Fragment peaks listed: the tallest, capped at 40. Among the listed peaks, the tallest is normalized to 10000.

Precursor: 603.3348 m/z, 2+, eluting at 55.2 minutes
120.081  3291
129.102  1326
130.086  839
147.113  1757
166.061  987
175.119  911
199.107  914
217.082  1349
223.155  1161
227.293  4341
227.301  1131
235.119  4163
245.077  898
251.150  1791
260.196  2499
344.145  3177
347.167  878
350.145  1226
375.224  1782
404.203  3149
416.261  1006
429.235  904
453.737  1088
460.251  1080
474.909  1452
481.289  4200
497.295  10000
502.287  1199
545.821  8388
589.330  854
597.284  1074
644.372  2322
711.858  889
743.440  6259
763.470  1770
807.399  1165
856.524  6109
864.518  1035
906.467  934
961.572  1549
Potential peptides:
1. DPHLVLDQLR [confident, 99%]
PTMs: none
Share of listed intensity explained: 40%
Bonds covered: 7 of 9
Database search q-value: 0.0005
Measured neutral mass: 1204.655 Da
Peptide ends: one end was not made by the enzyme
Residues the ladder does not order: L6-D7, Q8-L9
Peaks accounted for:
y1: 175.119
b3: 350.145
y3: 416.261
y8++: 497.295
y9++: 545.821
y5: 644.372
y6: 743.440
y7: 856.524

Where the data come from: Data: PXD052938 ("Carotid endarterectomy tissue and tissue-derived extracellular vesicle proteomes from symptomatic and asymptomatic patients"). Species: Homo sapiens. Peptides were generated by digestion with trypsin. MS2 spectra: HCD, acquired on Orbitrap Exploris 480.